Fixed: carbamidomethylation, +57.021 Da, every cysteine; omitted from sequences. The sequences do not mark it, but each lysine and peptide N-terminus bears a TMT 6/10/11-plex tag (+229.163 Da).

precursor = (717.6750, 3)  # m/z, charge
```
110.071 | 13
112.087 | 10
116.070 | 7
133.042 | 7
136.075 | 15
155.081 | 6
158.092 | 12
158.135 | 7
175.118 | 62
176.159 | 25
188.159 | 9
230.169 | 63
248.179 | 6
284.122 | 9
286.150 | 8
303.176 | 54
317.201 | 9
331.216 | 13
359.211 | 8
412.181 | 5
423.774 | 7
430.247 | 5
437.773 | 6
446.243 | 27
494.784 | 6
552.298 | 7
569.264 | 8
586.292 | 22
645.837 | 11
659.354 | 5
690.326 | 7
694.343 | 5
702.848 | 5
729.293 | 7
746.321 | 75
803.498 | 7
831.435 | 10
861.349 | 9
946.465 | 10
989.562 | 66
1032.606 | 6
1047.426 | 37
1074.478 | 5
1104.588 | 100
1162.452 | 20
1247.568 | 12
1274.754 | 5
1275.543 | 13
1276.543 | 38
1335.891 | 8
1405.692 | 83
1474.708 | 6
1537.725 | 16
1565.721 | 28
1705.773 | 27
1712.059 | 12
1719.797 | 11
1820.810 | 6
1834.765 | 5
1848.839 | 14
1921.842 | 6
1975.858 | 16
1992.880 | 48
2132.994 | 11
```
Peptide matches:
#1 TDKAN[+0.9840]DWDCPGEQR, 99%
Precursor error: -3.4 ppm
Intensity explained: 71%
Assigned peaks:
```
110.071 | 13 <?>
112.087 | 10 <immonium R-NH3>
116.070 | 7 <?>
133.042 | 7 <immonium C(cam)>
136.075 | 15 <?>
155.081 | 6 <int(PG)>
158.092 | 12 <y1-NH3>
158.135 | 7 <?>
175.118 | 62 <y1>
176.159 | 25 <?>
188.159 | 9 <?>
230.169 | 63 <cleaved tag>
248.179 | 6 <?>
284.122 | 9 <int(PGE)>
286.150 | 8 <y2-NH3>
303.176 | 54 <y2>
317.201 | 9 <?>
331.216 | 13 <b1>
359.211 | 8 <?>
412.181 | 5 <int(PGEQ)>
423.774 | 7 <?>
430.247 | 5 <?>
437.773 | 6 <b4++>
446.243 | 27 <b2>
494.784 | 6 <?>
552.298 | 7 <?>
569.264 | 8 <y5-NH3>
586.292 | 22 <y5>
645.837 | 11 <b7++>
659.354 | 5 <int(DKAN[+0.9840])>
690.326 | 7 <?>
694.343 | 5 <b8-H2O++>
702.848 | 5 <?>
729.293 | 7 <y6-NH3>
746.321 | 75 <y6>
803.498 | 7 <b3>
831.435 | 10 <?>
861.349 | 9 <y7>
946.465 | 10 <?>
989.562 | 66 <b5>
1032.606 | 6 <?>
1047.426 | 37 <y8>
1074.478 | 5 <?>
1104.588 | 100 <b6>
1162.452 | 20 <y9>
1247.568 | 12 <?>
1274.754 | 5 <?>
1275.543 | 13 <?>
1276.543 | 38 <?>
1335.891 | 8 <?>
1405.692 | 83 <b8>
1474.708 | 6 <?>
1537.725 | 16 <a9>
1565.721 | 28 <b9>
1705.773 | 27 <y12>
1712.059 | 12 <?>
1719.797 | 11 <b11>
1820.810 | 6 <y13>
1834.765 | 5 <?>
1848.839 | 14 <b12>
1921.842 | 6 <?>
1975.858 | 16 <?>
1992.880 | 48 <?>
2132.994 | 11 <?>
```

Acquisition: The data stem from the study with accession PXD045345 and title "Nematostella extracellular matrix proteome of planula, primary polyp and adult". Sample organism: Nematostella vectensis. Sample details: material: decellularized mesoglea (extracellular matrix). Digestion was done with trypsin. Instrument | Q Exactive.